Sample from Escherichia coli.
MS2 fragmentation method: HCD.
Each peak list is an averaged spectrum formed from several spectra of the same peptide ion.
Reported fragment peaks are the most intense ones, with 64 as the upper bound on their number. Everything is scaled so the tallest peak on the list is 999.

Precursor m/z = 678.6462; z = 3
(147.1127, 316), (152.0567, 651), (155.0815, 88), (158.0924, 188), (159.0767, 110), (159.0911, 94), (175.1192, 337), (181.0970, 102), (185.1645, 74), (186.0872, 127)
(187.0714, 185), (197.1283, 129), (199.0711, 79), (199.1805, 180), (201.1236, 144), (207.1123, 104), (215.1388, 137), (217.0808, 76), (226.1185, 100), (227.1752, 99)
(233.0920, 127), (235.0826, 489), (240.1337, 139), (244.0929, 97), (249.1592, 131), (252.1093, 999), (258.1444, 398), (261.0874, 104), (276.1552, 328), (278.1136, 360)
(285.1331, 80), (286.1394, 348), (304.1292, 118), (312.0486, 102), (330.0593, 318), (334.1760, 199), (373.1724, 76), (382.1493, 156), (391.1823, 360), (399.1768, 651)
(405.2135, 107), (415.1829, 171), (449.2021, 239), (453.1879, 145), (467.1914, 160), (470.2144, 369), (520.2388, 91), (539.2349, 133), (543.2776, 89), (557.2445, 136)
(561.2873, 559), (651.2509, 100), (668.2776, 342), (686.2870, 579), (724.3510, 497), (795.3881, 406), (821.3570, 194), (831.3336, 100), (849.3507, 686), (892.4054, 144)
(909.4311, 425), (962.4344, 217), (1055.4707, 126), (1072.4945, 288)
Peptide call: NHFASEYIYNAYK[Acetyl]DEK (confidence 99%)
PTMs: acetylation on K13
Intensity explained: 75%
Bonds covered: 14 of 15
From protein: Bifunctional aldehyde-alcohol dehydrogenase AdhE (adhE, P0A9Q7)
Location: 69-84
Peak annotations:
147.1127  y1
158.0924  internal NA-CO
159.0767  internal AS
186.0872  internal NA
199.0711  internal SE-H2O
217.0808  internal SE
235.0826  b2-NH3
252.1093  b2
258.1444  y2-H2O
276.1552  y2
278.1136  internal YN
285.1331  internal HF
286.1394  internal K[Acetyl]D
334.1760  internal YK[Acetyl]
373.1724  y3-H2O
382.1493  b3-NH3
391.1823  y3
399.1768  b3
405.2135  internal AYK[Acetyl]
415.1829  internal K[Acetyl]DE
449.2021  internal YK[Acetyl]D
453.1879  b4-NH3
470.2144  b4
520.2388  internal AYK[Acetyl]D
539.2349  b5-H2O
543.2776  y4-H2O
557.2445  b5
561.2873  y4
668.2776  b6-H2O
686.2870  b6
724.3510  y5
795.3881  y6
821.3570  a7
831.3336  b7-H2O
849.3507  b7
892.4054  y7-NH3
909.4311  y7
962.4344  b8
1055.4707  y8-NH3
1072.4945  y8